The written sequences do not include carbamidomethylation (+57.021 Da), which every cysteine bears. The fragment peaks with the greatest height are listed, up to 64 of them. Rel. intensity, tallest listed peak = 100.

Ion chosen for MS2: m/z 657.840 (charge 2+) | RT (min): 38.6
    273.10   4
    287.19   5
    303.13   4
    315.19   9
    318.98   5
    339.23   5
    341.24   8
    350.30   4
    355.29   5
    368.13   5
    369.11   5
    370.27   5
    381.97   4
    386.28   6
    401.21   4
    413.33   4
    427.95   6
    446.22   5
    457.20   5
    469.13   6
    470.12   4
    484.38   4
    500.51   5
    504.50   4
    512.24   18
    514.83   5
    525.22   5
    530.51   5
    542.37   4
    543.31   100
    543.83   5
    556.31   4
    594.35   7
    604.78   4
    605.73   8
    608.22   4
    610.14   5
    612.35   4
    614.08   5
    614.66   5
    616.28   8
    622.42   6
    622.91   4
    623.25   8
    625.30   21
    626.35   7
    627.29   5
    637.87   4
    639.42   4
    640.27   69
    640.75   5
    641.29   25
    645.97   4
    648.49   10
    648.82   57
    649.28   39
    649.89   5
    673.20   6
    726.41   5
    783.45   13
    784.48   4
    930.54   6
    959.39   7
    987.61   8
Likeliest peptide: QAQGFGTPAAAPAK
Confidence in the match: 0.99
Mods: none
Elemental formula: C58H91N17O18
Calculated mass: 1313.6728 Da
Intensity explained: 23%
From protein: Prolyl 3,4-dihydroxylase TPA1/OFD1 N-terminal domain-containing protein (AB1Y20_000799, A0AB34KBG1)
Residues: 45-58
Taxon: Prymnesium parvum
Observed mass: 1313.665 Da
Stretches of unproven order: Q1-Q3, P8-A9, P12-K14
Peak labels:
| m/z | ion |
|---|---|
| 315.19 | y3 |
| 368.13 | b4-NH3 |
| 386.28 | y4 |
| 457.20 | y5 |
| 625.30 | y7 |
| 626.35 | y7 M+1 |
| 648.82 | precursor-H2O(2+) |
| 726.41 | y8 |
| 783.45 | y9 |
| 784.48 | y9 M+1 |
| 930.54 | y10 |
| 987.61 | y11 |

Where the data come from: Source species: Prymnesium parvum. Sample details: strain: 12B1; material: lyophilized cell pellet; extract: tryptic peptides (urea/SDS lysate). Digestion was done with trypsin. Data were collected with CID fragmentation on Orbitrap Fusion. Low-resolution MS/MS; allow 0.5 m/z on fragment masses.